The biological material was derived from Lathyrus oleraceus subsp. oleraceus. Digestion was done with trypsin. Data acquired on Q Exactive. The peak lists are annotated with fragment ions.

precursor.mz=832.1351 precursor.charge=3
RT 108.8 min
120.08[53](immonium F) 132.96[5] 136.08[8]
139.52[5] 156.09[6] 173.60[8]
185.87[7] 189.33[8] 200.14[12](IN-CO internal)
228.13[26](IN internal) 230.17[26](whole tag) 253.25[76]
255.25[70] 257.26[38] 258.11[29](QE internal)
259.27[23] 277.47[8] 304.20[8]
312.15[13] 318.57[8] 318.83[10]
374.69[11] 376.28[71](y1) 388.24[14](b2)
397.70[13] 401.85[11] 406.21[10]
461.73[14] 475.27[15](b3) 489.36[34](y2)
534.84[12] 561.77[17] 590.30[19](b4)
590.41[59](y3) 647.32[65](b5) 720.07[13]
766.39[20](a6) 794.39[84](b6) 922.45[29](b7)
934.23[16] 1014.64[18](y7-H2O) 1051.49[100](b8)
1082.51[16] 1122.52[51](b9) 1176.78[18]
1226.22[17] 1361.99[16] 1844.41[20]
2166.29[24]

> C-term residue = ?
Lysine, i.e. K.

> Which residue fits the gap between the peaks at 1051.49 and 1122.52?
Spacing 71.03 -> alanine (A), residue mass 71.04.

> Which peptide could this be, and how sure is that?
(+229.16)-SASDGFQEAINLLESLTLK(+229.16) 98%

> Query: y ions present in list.
y1, y2 and y3.

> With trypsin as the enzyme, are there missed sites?
It has none.

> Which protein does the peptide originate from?
Protein nca1 (KIW84_044497, A0A9D4XID4, Pisum sativum), residues 316 to 334 (not unique: other genes encoding it, 7).